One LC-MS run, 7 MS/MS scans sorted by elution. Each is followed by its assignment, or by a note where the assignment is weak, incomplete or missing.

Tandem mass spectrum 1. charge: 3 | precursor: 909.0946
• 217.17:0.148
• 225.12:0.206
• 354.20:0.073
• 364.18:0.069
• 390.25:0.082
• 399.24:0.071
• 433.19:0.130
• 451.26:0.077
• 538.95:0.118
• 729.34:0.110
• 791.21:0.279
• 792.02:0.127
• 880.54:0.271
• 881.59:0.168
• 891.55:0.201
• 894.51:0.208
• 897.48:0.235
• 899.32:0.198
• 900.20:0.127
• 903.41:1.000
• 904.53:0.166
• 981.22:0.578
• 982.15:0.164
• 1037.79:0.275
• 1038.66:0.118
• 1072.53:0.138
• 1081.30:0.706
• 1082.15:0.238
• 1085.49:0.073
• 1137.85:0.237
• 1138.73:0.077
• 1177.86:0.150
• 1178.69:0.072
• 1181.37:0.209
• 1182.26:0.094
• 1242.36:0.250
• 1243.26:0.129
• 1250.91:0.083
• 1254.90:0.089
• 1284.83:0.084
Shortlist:
1) TDFSLSISNSSDVSAKDKHAEDNEK with an M+1 precursor 90%
Labelled peaks: 217.17 (b2), 364.18 (b3), 390.25 (y3), 433.19 (b4-H2O), 451.26 (b4), 880.54 (y16²⁺), 981.22 (y18²⁺), 1037.79 (y19²⁺ or b20-NH3²⁺), 1081.30 (y20²⁺), 1085.49 (y9), 1137.85 (y21²⁺), 1181.37 (y22²⁺), 1254.90 (y23²⁺), 1284.83 (y11)

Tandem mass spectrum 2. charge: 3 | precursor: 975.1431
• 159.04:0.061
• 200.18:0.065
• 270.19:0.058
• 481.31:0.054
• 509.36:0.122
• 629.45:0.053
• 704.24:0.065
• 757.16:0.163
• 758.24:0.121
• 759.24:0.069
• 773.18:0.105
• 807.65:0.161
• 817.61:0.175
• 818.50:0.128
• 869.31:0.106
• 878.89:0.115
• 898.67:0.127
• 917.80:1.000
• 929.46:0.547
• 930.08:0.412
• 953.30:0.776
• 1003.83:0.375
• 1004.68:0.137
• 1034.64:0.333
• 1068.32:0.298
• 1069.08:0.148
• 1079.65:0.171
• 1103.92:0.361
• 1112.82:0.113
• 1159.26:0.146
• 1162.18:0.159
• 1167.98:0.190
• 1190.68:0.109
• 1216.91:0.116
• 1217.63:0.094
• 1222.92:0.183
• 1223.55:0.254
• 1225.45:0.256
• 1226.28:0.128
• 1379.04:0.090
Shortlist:
1) LSSWDQAETPGHTPSLRWDETPGRAK with an M+1 precursor 90%
Labelled peaks: 159.04 (imm(W)), 200.18 (y2-H2O), 270.19 (b3-H2O), 629.45 (y6), 757.16 (y13²⁺), 807.65 (y14²⁺), 953.30 (y17²⁺), 1003.83 (y18²⁺), 1068.32 (y19²⁺), 1103.92 (y20²⁺), 1167.98 (y21²⁺), 1225.45 (y22²⁺)

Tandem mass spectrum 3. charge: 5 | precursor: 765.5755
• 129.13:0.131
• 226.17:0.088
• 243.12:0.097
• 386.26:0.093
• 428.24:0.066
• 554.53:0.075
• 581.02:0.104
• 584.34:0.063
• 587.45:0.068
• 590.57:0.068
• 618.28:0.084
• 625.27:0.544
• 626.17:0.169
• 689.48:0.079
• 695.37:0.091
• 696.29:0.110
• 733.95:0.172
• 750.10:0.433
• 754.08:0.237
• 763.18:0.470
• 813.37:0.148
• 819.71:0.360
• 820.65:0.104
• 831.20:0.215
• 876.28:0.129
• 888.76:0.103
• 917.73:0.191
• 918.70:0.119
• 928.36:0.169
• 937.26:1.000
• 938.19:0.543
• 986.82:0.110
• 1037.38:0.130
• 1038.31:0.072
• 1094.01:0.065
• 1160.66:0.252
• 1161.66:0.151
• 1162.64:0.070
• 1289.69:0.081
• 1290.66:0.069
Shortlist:
1) NQKPKPENQ[Deamidated]DESELLTVPDGWKEPAFSKEDNPR 20%
2) NQKPKPENQDESELLTVPDGWKEPAFSKEDN[Deamidated]PR 10%
3) another sequence or form 70%
The doubt is over which residue is modified.
Labelled peaks (best match): 226.17 (b2-NH3), 243.12 (b2), 386.26 (y3), 581.02 (y10²⁺), 625.27 (y16³⁺), 763.18 (b13²⁺), 819.71 (b14²⁺), 831.20 (y14²⁺), 876.28 (b15²⁺ or y23-H2O³⁺), 888.76 (y15²⁺ or b23³⁺), 937.26 (y16²⁺), 986.82 (y17²⁺), 1037.38 (y18²⁺), 1094.01 (y19²⁺), 1160.66 (y10), 1161.66 (y10 iso1), 1289.69 (y11), 1290.66 (y11 iso1)

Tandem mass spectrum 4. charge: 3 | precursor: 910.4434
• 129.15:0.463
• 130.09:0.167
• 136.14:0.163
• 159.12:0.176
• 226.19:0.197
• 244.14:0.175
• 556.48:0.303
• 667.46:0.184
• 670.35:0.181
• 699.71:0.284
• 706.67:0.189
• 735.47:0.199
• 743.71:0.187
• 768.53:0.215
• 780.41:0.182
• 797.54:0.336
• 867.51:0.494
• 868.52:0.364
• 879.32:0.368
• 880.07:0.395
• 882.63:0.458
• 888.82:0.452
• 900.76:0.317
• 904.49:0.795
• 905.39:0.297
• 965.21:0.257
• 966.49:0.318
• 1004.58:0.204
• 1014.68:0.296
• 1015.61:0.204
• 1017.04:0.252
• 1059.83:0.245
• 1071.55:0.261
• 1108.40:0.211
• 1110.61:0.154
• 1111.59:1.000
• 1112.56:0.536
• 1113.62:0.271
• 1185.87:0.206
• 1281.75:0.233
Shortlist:
1) SAGSGPGKGVSVSSSTTGLPDMTGSVYNK with an M+1 precursor 90%
Labelled peaks: 129.15 (y1-H2O), 136.14 (imm(Y)), 159.12 (b2), 244.14 (y2-NH3), 556.48 (y10²⁺), 667.46 (y6), 699.71 (b9), 768.53 (y7), 780.41 (b10-H2O), 867.51 (b11-H2O), 904.49 (prec-H2O³⁺), 1014.68 (y9), 1071.55 (b13), 1108.40 (y22²⁺), 1111.59 (y10), 1112.56 (y10 iso1), 1281.75 (y12)

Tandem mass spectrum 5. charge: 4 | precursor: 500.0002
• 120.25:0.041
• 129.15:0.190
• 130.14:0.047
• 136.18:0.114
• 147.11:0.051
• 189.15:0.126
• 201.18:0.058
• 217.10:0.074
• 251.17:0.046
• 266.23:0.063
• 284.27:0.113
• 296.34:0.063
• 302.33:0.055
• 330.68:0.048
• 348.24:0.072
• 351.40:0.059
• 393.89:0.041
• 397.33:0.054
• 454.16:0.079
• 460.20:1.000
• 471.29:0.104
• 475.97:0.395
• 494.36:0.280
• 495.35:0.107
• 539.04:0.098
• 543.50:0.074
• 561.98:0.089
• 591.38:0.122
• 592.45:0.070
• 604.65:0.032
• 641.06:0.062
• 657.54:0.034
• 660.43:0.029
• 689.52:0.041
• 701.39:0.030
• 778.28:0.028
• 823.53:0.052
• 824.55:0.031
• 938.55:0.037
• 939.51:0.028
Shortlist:
1) SEKLKDLFDYS[Phospho]PPLHK 99%
Labelled peaks: 120.25 (imm(F)), 129.15 (y1-H2O), 136.18 (imm(Y)), 147.11 (y1), 189.15 (a2), 217.10 (b2), 266.23 (y2-H2O), 284.27 (y2), 296.34 (y5²⁺), 330.68 (y6-H3PO4²⁺), 351.40 (b6²⁺), 397.33 (y3), 471.29 (y11³⁺), 475.97 (prec-H3PO4⁴⁺), 494.36 (y4), 495.35 (y4 iso1), 539.04 (b9²⁺), 543.50 (y9-H3PO4²⁺), 561.98 (y14-H3PO4³⁺), 591.38 (y5), 657.54 (y11-H3PO4²⁺), 660.43 (y6-H3PO4), 701.39 (b6), 823.53 (y7-H3PO4), 824.55 (y7-H3PO4 iso1), 938.55 (y8-H3PO4), 939.51 (y8-H3PO4 iso1)

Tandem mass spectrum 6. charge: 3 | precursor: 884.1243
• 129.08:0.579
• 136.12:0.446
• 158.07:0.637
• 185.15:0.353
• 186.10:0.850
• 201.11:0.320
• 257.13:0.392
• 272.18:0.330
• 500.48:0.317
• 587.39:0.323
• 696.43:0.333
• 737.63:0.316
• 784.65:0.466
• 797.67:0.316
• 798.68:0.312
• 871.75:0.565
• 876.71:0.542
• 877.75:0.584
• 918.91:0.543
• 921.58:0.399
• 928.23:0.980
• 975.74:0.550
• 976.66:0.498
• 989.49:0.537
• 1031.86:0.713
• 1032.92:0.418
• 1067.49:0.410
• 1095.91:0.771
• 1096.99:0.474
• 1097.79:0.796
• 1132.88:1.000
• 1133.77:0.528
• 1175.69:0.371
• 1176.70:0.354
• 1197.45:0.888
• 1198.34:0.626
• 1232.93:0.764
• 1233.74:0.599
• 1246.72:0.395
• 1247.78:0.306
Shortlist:
1) NAAEAMLLQLGYKASTNLQDQLEK with an M+1 precursor 80%
2) NAAEAMLLQLGYKASTN[Deamidated]LQDQLEK 5%
3) another sequence or form 15%
The extra dalton could be deamidation or an isotope peak.
Labelled peaks (best match): 129.08 (y1-H2O or b3²⁺), 136.12 (imm(Y)), 158.07 (a2), 186.10 (b2), 257.13 (b3), 877.75 (prec-H2O³⁺), 918.91 (y16²⁺), 1031.86 (y18²⁺), 1067.49 (b20²⁺), 1132.88 (y20²⁺), 1175.69 (y10), 1197.45 (y21²⁺), 1232.93 (y22²⁺), 1246.72 (y11), 1247.78 (y11 iso1)

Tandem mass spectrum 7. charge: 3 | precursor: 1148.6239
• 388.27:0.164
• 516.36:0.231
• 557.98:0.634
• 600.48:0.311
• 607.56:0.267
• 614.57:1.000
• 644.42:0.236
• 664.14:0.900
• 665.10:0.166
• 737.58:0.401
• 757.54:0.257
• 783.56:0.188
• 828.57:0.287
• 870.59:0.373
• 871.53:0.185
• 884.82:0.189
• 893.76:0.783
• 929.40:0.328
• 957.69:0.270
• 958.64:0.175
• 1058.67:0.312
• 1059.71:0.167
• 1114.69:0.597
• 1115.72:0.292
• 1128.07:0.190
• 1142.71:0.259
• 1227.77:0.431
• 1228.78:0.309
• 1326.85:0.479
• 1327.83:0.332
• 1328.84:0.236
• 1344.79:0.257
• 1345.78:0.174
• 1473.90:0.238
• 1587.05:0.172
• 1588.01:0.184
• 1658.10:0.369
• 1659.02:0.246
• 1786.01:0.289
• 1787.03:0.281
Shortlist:
1) IVRTAELSPFIVFIAPTDQGTQTEALQQLQK with an M+1 precursor 95%
Labelled peaks: 388.27 (y3), 516.36 (y4), 557.98 (b10²⁺), 614.57 (b11²⁺), 644.42 (y5), 664.14 (b12²⁺), 737.58 (b13²⁺), 757.54 (y6), 783.56 (b7), 828.57 (y7), 870.59 (b8), 871.53 (b8 iso1), 893.76 (y16²⁺), 929.40 (y17²⁺), 957.69 (y8), 958.64 (y8 iso1), 1058.67 (y9), 1059.71 (y9 iso1), 1114.69 (b10), 1115.72 (b10 iso1), 1142.71 (prec-H2O³⁺), 1227.77 (b11), 1228.78 (b11 iso1), 1326.85 (b12), 1327.83 (b12 iso1), 1344.79 (y12), 1345.78 (y12 iso1), 1473.90 (b13), 1587.05 (b14), 1588.01 (y14), 1658.10 (b15), 1659.02 (b15 iso1), 1786.01 (y16), 1787.03 (y16 iso1)

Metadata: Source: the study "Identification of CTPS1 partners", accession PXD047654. The sample was sourced from Homo sapiens. Sample details: strain: HEK293T; material: cells; extract: GFP-Trap immunoprecipitate, on-bead tryptic digest. The peptides come from proteins digested with trypsin. Fragmentation was carried out by HCD, with Orbitrap Fusion as the instrument. The fragment scans are low resolution (about ±0.5 m/z).